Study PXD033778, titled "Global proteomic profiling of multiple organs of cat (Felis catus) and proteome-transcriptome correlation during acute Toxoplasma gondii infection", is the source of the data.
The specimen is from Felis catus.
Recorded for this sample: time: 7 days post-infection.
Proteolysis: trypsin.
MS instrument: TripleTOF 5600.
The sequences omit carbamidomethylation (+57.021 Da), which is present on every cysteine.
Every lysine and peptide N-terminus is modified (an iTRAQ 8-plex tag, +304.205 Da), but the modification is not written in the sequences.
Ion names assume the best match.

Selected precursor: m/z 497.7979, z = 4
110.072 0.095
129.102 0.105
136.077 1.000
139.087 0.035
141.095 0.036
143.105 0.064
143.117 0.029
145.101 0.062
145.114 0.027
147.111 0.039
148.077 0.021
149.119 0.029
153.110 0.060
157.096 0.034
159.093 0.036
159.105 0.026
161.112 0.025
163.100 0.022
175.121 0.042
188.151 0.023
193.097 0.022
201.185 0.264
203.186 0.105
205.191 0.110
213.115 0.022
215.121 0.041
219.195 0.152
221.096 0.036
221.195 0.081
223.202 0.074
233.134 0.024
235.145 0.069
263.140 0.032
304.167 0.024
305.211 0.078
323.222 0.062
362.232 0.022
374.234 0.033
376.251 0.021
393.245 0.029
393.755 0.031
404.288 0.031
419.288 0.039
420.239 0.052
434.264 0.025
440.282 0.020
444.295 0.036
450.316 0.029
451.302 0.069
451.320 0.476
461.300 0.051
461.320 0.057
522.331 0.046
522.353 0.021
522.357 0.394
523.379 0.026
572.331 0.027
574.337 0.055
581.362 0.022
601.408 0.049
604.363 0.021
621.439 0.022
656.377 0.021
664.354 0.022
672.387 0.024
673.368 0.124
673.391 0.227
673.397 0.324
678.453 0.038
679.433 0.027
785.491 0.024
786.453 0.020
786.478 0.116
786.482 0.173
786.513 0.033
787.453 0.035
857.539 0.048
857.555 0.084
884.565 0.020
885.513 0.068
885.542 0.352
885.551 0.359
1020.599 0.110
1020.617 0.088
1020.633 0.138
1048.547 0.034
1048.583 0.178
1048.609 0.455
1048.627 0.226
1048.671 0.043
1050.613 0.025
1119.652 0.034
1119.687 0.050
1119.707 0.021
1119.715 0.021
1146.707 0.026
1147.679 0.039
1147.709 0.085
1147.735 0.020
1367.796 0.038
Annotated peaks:
451.320  y1 +K
522.357  y2 +A
678.453  y4 +GV
461.320  b1 +R
673.391  b3 +PD
786.478  b4 +I
885.542  b5 +V
1048.609  b6 +Y
1147.679  b7 +V
574.337  b7++
656.377  b3-NH3
434.264  b5-H2O++
857.555  a5
1020.617  a6
1119.687  a7
136.077  Y immonium
305.211  intact tag
Interpretation: RPDIVYVYGVAK (confident)
Modifications: only the fixed ones
Molecular formula: C79[13C]14H150N22[15N]2O23
Precursor error: -4.6 ppm
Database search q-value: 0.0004
Protein match: NEK6-subfamily protein kinase (NEK7, A0ABI7W5L2)
Location: 309-320
Protein's organism: Felis catus